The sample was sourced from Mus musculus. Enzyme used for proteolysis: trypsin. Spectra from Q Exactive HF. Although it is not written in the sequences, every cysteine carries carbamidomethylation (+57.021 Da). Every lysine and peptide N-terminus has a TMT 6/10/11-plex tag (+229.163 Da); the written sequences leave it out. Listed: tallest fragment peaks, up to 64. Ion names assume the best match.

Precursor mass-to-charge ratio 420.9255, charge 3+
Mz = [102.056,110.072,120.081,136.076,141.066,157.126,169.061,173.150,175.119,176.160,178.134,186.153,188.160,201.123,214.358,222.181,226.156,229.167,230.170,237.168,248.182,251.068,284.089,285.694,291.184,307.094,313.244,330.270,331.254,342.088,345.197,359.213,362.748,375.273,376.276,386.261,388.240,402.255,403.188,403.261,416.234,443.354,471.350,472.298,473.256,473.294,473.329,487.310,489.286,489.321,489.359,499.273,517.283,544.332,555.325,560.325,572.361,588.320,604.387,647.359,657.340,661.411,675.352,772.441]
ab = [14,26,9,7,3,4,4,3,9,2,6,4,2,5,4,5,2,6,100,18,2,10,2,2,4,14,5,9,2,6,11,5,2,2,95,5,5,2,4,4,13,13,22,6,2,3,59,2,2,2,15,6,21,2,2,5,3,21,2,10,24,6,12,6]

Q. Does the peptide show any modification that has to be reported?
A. No.

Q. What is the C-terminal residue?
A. Lysine, i.e. K.

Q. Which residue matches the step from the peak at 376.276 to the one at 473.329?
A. Delta = 97.053; match: proline (P) (residue mass 97.053).

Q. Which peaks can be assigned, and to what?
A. internal SL (201.123), intact tag (230.170), y2++ (237.168), b1+ (345.197), y1+ (376.276), a2+ (388.240), b2+ (416.234), y2+ (473.329), a3+ (489.286), b3-H2O+ (499.273), b3+ (517.283), a4+ (560.325), b4+ (588.320), a5+ (647.359), b5-H2O+ (657.340), b5+ (675.352)

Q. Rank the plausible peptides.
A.
  DATASLPK (0.99)

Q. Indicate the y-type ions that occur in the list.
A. y1 and y2.

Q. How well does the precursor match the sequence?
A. Error +4.4 ppm vs. calculated m/z 420.9236.

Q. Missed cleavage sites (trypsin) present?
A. Missed cleavages: none.

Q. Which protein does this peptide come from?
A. Pericentriolar material 1 protein (Pcm1, Q9R0L6), residues 155 to 162.